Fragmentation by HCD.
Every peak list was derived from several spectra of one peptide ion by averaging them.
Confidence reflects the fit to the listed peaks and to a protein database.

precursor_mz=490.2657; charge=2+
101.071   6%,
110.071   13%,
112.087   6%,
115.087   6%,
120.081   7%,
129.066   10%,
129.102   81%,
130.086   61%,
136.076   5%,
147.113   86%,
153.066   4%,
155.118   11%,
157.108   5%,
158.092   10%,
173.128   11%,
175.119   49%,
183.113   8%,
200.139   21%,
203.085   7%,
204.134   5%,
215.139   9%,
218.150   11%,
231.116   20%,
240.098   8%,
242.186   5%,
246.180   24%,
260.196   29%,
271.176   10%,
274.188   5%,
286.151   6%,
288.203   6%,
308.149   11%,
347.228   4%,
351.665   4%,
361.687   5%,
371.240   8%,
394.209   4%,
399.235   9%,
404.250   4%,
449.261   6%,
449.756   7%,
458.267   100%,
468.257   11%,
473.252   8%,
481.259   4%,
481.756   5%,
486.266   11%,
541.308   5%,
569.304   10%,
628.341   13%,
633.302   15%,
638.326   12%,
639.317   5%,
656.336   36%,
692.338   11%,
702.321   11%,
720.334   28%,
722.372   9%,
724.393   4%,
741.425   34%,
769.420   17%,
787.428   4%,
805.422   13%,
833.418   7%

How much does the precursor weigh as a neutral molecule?
Computed: 978.517 Da. Method: (m/z − 1.00728) × 2.

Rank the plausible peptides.
REISM[Oxidation]SIK [secure, 99%]

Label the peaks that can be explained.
{"R-NH3 immonium": 112.09, "y1-H2O": 129.10, "y1-NH3": 130.09, "y1": 147.11, "y2-H2O": 242.19, "y2": 260.20, "b2": 286.15, "b5-H2O(2+)": 308.15, "y3": 347.23, "b6-H2O(2+)": 351.67, "a3": 371.24, "b3": 399.24, "a4": 458.27, "b4-H2O": 468.26, "precursor-H2O(2+)": 481.26, "precursor-NH3(2+)": 481.76, "b4": 486.27, "b5-CH4SO": 569.30, "b5": 633.30, "b6-CH4SO": 656.34, "a6": 692.34, "b6-H2O": 702.32, "b6": 720.33, "b7-CH4SO": 769.42, "a7": 805.42, "b7": 833.42}

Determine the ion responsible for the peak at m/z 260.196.
m/z 260.196 represents y2, namely the last 2 residues (IK), charge 1+.

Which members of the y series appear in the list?
y1, y2 and y3.

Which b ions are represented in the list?
b2, b3, b4, b5, b6 and b7.

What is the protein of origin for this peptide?
Small ribosomal subunit protein uS13 (rpsM, P0A7S9), residues 71 to 78.